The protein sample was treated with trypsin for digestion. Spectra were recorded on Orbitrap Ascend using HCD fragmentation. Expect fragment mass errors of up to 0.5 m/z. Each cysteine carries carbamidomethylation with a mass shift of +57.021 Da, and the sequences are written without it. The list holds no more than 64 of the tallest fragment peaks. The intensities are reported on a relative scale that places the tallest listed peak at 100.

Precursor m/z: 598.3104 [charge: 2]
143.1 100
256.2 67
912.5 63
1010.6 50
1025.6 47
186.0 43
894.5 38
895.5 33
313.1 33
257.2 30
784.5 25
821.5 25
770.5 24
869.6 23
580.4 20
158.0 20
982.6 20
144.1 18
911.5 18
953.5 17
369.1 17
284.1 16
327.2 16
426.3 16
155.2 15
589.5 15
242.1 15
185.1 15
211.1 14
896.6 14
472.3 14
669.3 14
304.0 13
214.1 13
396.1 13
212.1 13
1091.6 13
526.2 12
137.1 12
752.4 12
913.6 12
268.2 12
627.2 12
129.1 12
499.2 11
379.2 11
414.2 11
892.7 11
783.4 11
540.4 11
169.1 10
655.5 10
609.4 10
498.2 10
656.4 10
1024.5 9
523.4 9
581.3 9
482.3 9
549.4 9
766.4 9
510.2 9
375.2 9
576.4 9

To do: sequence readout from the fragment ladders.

Given a precursor m/z of 598.3104 and a charge of 2+, the neutral mass equals 1194.606 Da.

y fragments, read from the C-terminus, starting with one water and one proton (19.018):
y? 155.2: +136.2 = residues not identified by this step
y? 242.1: +86.9 = S
y? 426.3: +184.2 = a mass that would fit A + L/I, or P + S
y? 540.4: +114.1 = N
y? 669.3: +128.9 = E
y? 896.6: +227.3 = a mass that would fit A + R, or K/Q + V, or L/I + N
y? 953.5: +56.9 = G
y? 1010.6: +57.1 = G
Taking the last y ion from MH+ leaves 185.0 = a mass that would fit A + N, or G + K/Q

b series, N-terminal end first, starting from the mass of a proton (1.007):
b2 186.0: +185.0 = a mass that would fit A + N, or G + K/Q
b? 414.2: +228.2 = a mass that would fit D + L/I, or E + V, or M + P, or N + N
b? 770.5: +356.3 = residues not identified by this step

The complement of y 896.6 lies 114.2 from b 414.2: possibly N, or G + G
The complement of y 669.3 lies 113.1 from b 414.2: L/I

These singly charged ions give only part of the sequence: [gap 185.0]GG[gap 114.2]LEN[gap 184.2]S[gap 136.2]. Read L as L or I.

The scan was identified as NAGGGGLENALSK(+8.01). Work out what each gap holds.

NA weighs 185.080, for the gap of 185.0.
GG weighs 114.043, for the gap of 114.2.
AL weighs 184.121, for the gap of 184.2.
K(+8.01) weighs 136.109, for the gap of 136.2.
Its calculated mass is 1194.608 Da, and the precursor gives 1194.606.

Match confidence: 0.99
Ions assigned: 137.1 is y1-H2O, 155.2 is y1, 158.0 is a2, 169.1 is b2-NH3, 186.0 is b2, 242.1 is y2, 396.1 is b6-H2O, 414.2 is b6, 426.3 is y4, 510.2 is b7-NH3, 540.4 is y5, 589.5 is p-H2O²⁺, 669.3 is y6, 752.4 is b9-H2O, 770.5 is b9, 821.5 is y8-H2O, 896.6 is y9, 953.5 is y10, 1010.6 is y11, 1024.5 is b12-NH3